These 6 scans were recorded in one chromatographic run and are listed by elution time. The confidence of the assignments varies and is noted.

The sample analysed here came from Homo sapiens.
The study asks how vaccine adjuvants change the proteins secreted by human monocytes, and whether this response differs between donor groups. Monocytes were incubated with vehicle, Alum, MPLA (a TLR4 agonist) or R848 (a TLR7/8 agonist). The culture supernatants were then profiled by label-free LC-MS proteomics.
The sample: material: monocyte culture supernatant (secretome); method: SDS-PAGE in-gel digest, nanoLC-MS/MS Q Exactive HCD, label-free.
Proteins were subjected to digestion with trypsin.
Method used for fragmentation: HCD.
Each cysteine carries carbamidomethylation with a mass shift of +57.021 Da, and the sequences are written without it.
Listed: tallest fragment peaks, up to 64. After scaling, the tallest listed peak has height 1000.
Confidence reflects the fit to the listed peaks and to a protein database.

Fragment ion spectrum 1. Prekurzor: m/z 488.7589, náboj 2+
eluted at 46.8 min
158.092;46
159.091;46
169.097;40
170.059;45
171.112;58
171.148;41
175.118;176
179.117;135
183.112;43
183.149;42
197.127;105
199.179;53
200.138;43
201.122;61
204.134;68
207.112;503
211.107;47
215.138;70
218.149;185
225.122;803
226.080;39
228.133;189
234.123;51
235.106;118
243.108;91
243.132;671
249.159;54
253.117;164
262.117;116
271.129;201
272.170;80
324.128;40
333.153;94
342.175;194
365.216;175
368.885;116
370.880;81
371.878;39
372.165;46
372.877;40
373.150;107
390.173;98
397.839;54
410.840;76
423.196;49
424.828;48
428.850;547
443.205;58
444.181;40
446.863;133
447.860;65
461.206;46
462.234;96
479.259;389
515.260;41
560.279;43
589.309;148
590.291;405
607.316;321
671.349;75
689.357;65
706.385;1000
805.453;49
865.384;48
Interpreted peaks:
| m/z | ion |
|---|---|
| 218.149 | y2 |
| 365.216 | y3 |
| 479.259 | y4 |
| 607.316 | y5 |
| 706.385 | y6 |
| 805.453 | y7 |
| 271.129 | b2 |
| 200.138 | y2-H2O |
| 201.122 | y2-NH3 |
| 462.234 | y4-NH3 |
| 590.291 | y5-NH3 |
| 689.357 | y6-NH3 |
| 253.117 | b2-H2O |
| 243.132 | a2 |
| 228.133 | int(VQ) |
| 234.123 | int(NF-CO) |
| 243.108 | int(QN) |
| 262.117 | int(NF) |
| 333.153 | int(NFA) |
| 342.175 | int(VQN) |
| 390.173 | int(QNF) |
Top hit: (+42.01)-EVVQNFAK
How sure: 99%
Elemental formula: C44H69N11O14 | Precursor error: +0.7 ppm | Taxon: Homo sapiens

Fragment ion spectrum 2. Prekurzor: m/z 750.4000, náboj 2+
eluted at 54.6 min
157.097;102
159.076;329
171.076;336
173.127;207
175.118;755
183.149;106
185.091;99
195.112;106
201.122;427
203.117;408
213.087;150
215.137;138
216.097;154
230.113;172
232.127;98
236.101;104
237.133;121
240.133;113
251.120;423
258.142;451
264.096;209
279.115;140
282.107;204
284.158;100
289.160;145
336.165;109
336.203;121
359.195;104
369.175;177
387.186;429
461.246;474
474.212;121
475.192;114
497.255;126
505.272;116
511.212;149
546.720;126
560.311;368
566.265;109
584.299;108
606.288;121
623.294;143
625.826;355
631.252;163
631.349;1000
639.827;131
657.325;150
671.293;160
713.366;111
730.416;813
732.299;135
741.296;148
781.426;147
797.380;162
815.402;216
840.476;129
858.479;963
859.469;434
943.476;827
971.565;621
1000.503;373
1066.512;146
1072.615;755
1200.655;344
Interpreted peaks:
| m/z | ion |
|---|---|
| 175.118 | y1 |
| 289.160 | y3 |
| 461.246 | y5 |
| 560.311 | y6 |
| 631.349 | y7 |
| 730.416 | y8 |
| 858.479 | y9 |
| 971.565 | y10 |
| 1072.615 | y11 |
| 1200.655 | y12 |
| 840.476 | y9-H2O |
| 282.107 | b2-H2O |
| 511.212 | b4-H2O |
| 216.097 | int(TGG) |
| 230.113 | int(ATG) |
Top hit: (+42.01)-EQQTLQVAVATGGR
How sure: 90%
Elemental formula: C62H106N20O23 | Precursor error: +7.6 ppm | Taxon: Homo sapiens

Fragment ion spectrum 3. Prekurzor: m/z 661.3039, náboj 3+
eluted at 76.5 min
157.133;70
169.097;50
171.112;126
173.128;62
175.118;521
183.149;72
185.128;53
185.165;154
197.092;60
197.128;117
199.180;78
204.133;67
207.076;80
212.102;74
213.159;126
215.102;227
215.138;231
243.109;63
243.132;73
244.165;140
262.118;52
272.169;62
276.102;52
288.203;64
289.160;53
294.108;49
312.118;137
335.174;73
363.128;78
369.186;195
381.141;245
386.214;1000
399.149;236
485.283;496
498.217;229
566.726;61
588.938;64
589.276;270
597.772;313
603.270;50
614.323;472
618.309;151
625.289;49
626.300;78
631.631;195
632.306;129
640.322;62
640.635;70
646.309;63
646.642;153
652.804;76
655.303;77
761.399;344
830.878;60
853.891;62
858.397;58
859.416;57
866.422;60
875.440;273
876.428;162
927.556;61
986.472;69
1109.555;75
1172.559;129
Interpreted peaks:
| m/z | ion |
|---|---|
| 175.118 | y1 |
| 289.160 | y2 |
| 386.214 | y3 |
| 485.283 | y4 |
| 614.323 | y5 |
| 761.399 | y6 |
| 875.440 | y7 |
| 603.270 | b6 |
| 369.186 | y3-NH3 |
| 858.397 | y7-NH3 |
| 986.472 | y8-NH3 |
| 312.118 | b3-H2O |
| 399.149 | b4-H2O |
| 498.217 | b5-H2O |
| 215.102 | a2 |
| 655.303 | precursor-H2O+++ |
| 197.128 | int(VP) |
| 212.102 | int(PN) |
| 243.109 | int(NQ) |
| 262.118 | int(FN) |
Top hit: (+42.01)-EASSVSDFNQNFEVPNR
How sure: 99%
Elemental formula: C84H124N24O32 | Precursor error: +4.3 ppm | Taxon: Homo sapiens

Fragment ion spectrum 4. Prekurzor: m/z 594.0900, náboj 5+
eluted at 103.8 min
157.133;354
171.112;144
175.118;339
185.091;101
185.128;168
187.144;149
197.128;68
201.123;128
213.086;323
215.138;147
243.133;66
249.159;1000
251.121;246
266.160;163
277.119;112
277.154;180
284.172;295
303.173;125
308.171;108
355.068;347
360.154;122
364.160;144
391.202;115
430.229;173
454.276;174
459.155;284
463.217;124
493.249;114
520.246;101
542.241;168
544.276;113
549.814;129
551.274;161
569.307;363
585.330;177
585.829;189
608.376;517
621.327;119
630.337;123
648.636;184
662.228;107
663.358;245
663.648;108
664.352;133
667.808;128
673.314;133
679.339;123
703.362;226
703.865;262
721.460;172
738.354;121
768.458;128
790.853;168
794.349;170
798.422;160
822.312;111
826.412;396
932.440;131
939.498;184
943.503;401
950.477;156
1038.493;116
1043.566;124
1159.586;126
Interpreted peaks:
| m/z | ion |
|---|---|
| 284.172 | y2 |
| 454.276 | y4 |
| 569.307 | y5 |
| 943.503 | y9 |
| 703.362 | y13++ |
| 826.412 | y15++ |
| 551.274 | y15+++ |
| 932.440 | y17++ |
| 277.154 | b2 |
| 463.217 | b4 |
| 266.160 | y2-H2O |
| 798.422 | y7-NH3 |
| 249.159 | a2 |
| 308.171 | int(LGH) |
| 364.160 | int(PEH) |
| 459.155 | int(PDMD) |
| 703.865 | y13++ isotope |
Top hit: YIAN(+0.98)LGHGLYPDMDPEHVGAFVDAVHK
How sure: 65%
Lower-ranked matches: YIANLGHGLYPDMDPEHVGAFVDAVHK isolated at M+1 (prob. 25%)
Deamidation and a 13C precursor both add about 1 Da.
Taxon: Homo sapiens

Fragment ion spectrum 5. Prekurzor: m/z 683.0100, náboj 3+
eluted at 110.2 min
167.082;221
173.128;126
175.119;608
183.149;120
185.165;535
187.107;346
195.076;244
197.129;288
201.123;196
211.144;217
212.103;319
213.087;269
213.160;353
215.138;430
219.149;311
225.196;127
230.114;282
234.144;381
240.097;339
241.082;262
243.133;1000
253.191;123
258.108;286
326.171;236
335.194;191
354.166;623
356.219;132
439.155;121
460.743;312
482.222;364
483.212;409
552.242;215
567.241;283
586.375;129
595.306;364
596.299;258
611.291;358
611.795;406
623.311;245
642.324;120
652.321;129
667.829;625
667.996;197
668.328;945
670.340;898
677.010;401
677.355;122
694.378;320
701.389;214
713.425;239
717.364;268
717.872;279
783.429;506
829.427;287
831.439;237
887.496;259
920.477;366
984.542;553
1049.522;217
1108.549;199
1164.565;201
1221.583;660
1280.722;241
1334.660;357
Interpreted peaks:
| m/z | ion |
|---|---|
| 234.144 | y2 |
| 335.194 | y3 |
| 670.340 | y6 |
| 783.429 | y7 |
| 920.477 | y8 |
| 460.743 | y8++ |
| 1049.522 | y9 |
| 1164.565 | y10 |
| 1221.583 | y11 |
| 611.291 | y11++ |
| 1334.660 | y12 |
| 667.829 | y12++ |
| 717.364 | y13++ |
| 258.108 | b2 |
| 652.321 | y6-H2O |
| 829.427 | y15-H2O++ |
| 240.097 | b2-H2O |
| 241.082 | b2-NH3 |
| 354.166 | b3-NH3 |
| 482.222 | b4-H2O |
| 483.212 | b4-NH3 |
| 595.306 | b5-H2O |
| 596.299 | b5-NH3 |
| 694.378 | b6-H2O |
| 1108.549 | b10-H2O |
| 623.311 | b11-H2O++ |
| 230.114 | a2 |
| 677.010 | precursor-NH3+++ |
| 173.128 | int(IS-CO) |
| 185.165 | int(IV-CO) |
| 201.123 | int(IS) |
| 213.160 | int(IV) |
| 215.138 | int(EL-CO) |
| 243.133 | int(EL) |
| 356.219 | int(LEI) |
| 439.155 | int(GDEH) |
| 611.795 | y11++ isotope |
| 668.328 | y12++ isotope |
| 717.872 | y13++ isotope |
Top hit: QELEIVIGDEHISFTTSK isolated at M+1
How sure: 90%
Elemental formula: C90H144N22O32

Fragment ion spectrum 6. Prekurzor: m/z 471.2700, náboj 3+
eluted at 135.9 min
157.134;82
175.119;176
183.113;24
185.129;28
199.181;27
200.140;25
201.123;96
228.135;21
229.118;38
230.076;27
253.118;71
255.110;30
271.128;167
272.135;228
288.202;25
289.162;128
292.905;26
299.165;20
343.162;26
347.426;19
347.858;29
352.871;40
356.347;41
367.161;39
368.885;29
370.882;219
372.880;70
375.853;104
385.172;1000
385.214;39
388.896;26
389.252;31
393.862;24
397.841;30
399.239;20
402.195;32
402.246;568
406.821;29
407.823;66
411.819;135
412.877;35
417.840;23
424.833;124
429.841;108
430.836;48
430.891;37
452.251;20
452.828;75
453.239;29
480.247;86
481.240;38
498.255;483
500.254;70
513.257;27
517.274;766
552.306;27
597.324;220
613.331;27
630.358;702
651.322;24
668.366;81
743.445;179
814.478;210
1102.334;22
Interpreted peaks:
| m/z | ion |
|---|---|
| 175.119 | y1 |
| 289.162 | y2 |
| 402.246 | y3 |
| 517.274 | y4 |
| 630.358 | y5 |
| 743.445 | y6 |
| 814.478 | y7 |
| 272.135 | y2-NH3 |
| 613.331 | y5-NH3 |
| 481.240 | b4-H2O |
| 157.134 | int(AI-CO) |
| 185.129 | int(AI) |
| 200.140 | int(NL-CO) |
| 201.123 | int(LD-CO) |
| 228.135 | int(NL) |
| 229.118 | int(LD) |
| 230.076 | int(DN) |
| 343.162 | int(DNL) |
Top hit: (+43.01)-LDNLVAILDINR
How sure: 99%
Elemental formula: C61H106N18O20 | Precursor error: +3.6 ppm | Taxon: Homo sapiens